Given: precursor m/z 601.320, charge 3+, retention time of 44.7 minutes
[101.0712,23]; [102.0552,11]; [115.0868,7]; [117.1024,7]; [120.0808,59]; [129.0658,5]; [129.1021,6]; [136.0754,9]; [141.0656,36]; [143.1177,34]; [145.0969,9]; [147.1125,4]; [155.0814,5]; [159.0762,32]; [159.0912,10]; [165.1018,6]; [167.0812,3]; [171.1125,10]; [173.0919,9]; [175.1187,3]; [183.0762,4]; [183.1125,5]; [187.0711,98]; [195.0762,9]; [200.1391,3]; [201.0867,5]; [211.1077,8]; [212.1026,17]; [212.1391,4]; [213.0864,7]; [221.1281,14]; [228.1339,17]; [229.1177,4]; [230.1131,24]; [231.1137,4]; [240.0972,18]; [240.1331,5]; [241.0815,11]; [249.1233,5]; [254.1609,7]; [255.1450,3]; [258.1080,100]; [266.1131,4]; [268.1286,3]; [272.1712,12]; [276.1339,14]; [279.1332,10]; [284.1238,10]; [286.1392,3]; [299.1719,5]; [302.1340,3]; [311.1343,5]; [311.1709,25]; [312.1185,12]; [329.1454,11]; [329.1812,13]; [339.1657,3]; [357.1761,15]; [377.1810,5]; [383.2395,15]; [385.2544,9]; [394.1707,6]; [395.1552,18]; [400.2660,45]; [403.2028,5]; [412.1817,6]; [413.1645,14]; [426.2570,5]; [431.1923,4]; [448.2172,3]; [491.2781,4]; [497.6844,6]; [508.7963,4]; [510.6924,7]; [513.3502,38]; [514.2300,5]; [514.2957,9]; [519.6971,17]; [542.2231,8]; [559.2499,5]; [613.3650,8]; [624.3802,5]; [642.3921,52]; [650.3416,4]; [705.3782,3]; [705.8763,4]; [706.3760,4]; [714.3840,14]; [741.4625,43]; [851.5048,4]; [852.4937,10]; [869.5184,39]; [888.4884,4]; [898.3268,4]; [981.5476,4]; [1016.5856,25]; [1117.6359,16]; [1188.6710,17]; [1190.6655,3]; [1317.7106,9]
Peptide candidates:
* ADAVQEATFQVELPRK (very strong)
PTMs: none
Intensity explained: 72%
Source protein: Inter alpha-trypsin inhibitor, heavy chain 4 (Itih4, A6X935)
Fragment matches:
258.1080 b3
187.0711 b2
120.0808 immonium F
642.3921 y5
400.2660 y3
741.4625 y6
869.5184 y7
513.3502 y4
143.1177 internal-AV-CO
159.0762 a2
1016.5856 y8
230.1131 a3
101.0712 immonium Q
240.0972 b3-H2O
1188.6710 y10
228.1339 internal-VQ
1117.6359 y9
383.2395 y3-NH3
357.1761 b4
276.1339 internal-FQ
714.3840 y12-H2O^2+
221.1281 internal-TF-CO
329.1812 a4
329.1454 internal-QEA
102.0552 immonium E
852.4937 y7-NH3
284.1238 internal-EAT-H2O
171.1125 internal-AV
1317.7106 y11
173.0919 internal-AT
145.0969 internal-AT-CO
211.1077 internal-VE-H2O
254.1609 internal-PR
129.1021 y1-H2O
311.1343 internal-QEA-H2O
155.0814 internal-AT-H2O
426.2570 y7-H2O^2+
249.1233 internal-TF
201.0867 internal-EA
377.1810 internal-TFQ
624.3802 y5-H2O
299.1719 internal-AVQ
508.7963 y8^2+
851.5048 y7-H2O
147.1125 y1
231.1137 internal-TF-H2O
229.1177 internal-VE
183.0762 internal-EA-H2O
200.1391 internal-VQ-CO
448.2172 internal-ATFQ
339.1657 b4-H2O
286.1392 internal-DAV
302.1340 internal-EAT

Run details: Taxon: Mus musculus. Citrated plasma diluted, heparin affinity chromatography, 2 M NaCl eluate adsorbed on StrataClean beads, on-bead trypsin digestion, yeast enolase spike; nanoLC C18 2 h gradient, Q Exactive top10 data-dependent acquisition, Top3 label-free quantification. Sample conditions: strain: CD1; material: plasma; extract: heparin-bound fraction; health: normal pancreas. Peptides were produced with trypsin as the protease. The peptides were measured on Q Exactive.